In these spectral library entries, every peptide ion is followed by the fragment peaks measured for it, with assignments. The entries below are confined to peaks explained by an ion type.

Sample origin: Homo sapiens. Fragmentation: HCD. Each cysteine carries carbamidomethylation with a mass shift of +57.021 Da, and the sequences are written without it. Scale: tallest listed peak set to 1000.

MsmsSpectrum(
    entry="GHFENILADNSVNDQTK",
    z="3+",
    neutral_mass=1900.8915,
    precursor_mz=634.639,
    peak_mz=[101.072, 110.072, 120.081, 129.103, 130.087, 147.113, 157.134, 159.113, 167.093, 185.129, 187.072, 187.108, 195.088, 202.082, 230.077, 248.161, 342.157, 358.209, 359.192, 376.219, 391.161, 471.198, 491.247, 585.242, 588.264, 605.290, 670.332, 681.299, 698.327, 704.357, 791.391, 811.411, 882.449, 888.412, 905.431, 997.475, 1003.436, 1020.459, 1073.486, 1074.474, 1091.498],
    abundance=[65, 141, 156, 158, 79, 163, 49, 44, 43, 47, 43, 61, 175, 48, 67, 92, 94, 55, 70, 72, 51, 71, 112, 422, 74, 423, 138, 98, 1000, 220, 229, 163, 55, 62, 139, 63, 110, 183, 54, 151, 242],
    ann=["immonium Q", "immonium H", "immonium F", "y_1-H2O", "y_1-NH3", "y_1", "int LA-CO", "int SV-CO", "a_2", "int LA", "int AD", "int SV", "b_2", "int NS", "int DN", "y_2", "b_3", "y_3-H2O", "y_3-NH3", "y_3", "int FEN", "b_4", "y_4", "b_5", "y_5-NH3", "y_5", "a_6", "b_6-NH3", "b_6", "y_6", "y_7", "b_7", "b_8", "y_8-NH3", "y_8", "b_9", "y_9-NH3", "y_9", "y_10-H2O", "y_10-NH3", "y_10"]
)
Conf.: secure, 99%

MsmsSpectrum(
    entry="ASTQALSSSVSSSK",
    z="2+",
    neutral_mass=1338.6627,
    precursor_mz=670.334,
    peak_mz=[129.102, 147.112, 159.076, 212.102, 230.113, 234.143, 242.113, 283.139, 301.149, 321.175, 370.171, 408.207, 459.219, 507.277, 531.773, 582.296, 594.305, 681.337, 768.371, 881.454, 934.487, 952.490, 1063.515, 1080.548],
    abundance=[235, 46, 69, 230, 233, 133, 157, 220, 181, 214, 63, 343, 117, 61, 130, 119, 209, 493, 1000, 829, 44, 788, 121, 71],
    ann=["y_1-H2O", "y_1", "b_2", "int TQ-H2O", "int TQ", "y_2", "b_3-H2O", "int TQA-H2O", "int TQA", "y_3", "b_4-H2O", "y_4", "b_5", "y_5", "y_11-H2O(2+)", "y_12-H2O(2+)", "y_6", "y_7", "y_8", "y_9", "y_10-H2O", "y_10", "y_11-NH3", "y_11"]
)
Conf.: secure, 99%